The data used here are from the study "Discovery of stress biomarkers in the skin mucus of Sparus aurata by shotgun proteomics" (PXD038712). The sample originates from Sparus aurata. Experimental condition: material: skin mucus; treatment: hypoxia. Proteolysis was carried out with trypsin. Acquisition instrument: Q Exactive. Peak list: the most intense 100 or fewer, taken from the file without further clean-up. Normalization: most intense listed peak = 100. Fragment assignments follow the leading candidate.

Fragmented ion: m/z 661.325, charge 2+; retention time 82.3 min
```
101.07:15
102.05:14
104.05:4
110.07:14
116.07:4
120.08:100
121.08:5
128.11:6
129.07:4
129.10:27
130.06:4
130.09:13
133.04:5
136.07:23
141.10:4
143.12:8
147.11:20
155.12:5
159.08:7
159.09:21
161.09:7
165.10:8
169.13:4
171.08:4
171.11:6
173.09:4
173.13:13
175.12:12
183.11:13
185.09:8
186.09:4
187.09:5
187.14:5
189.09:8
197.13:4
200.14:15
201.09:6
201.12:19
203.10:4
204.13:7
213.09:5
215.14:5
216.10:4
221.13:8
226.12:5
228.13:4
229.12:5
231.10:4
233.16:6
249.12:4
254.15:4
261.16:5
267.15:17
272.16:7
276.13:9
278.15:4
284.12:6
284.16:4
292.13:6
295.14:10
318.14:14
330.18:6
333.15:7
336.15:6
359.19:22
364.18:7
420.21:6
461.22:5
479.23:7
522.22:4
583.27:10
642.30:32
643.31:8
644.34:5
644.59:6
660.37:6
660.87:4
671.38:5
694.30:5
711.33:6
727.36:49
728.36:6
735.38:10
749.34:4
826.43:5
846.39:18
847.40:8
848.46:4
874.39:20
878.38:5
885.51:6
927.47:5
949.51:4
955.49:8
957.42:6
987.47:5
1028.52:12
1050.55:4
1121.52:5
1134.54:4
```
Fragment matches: 147.11 y1, 359.19 y3, 642.30 y6, 846.39 y8, 1121.52 y10, 201.12 b2, 129.10 y1-H2O, 130.09 y1-NH3, 957.42 y9-NH3, 183.11 b2-H2O, 330.18 b3-H2O, 173.13 a2, 284.12 internal PGE, 333.15 internal FQG, 101.07 immonium Q, 102.05 immonium E, 120.08 immonium F, 121.08 immonium F isotope, 643.31 y6 isotope, 847.40 y8 isotope
Putative peptide: VTFQGFPGEPDK, probability 99%
Mods: none; Backbone bonds with an ion: 5 of 11; Residues whose order the peaks leave open: V1-T2, F3-Q4, G5-F6, P7-E9, P10-D11
Likely co-fragmented peptide: TSFLYQYTDGK [z=2] - 189.09 b2, 204.13 y2, 336.15 b3, 420.21 y4, 583.27 y5, 711.33 y6, 874.39 y7, 987.47 y8, 1134.54 y9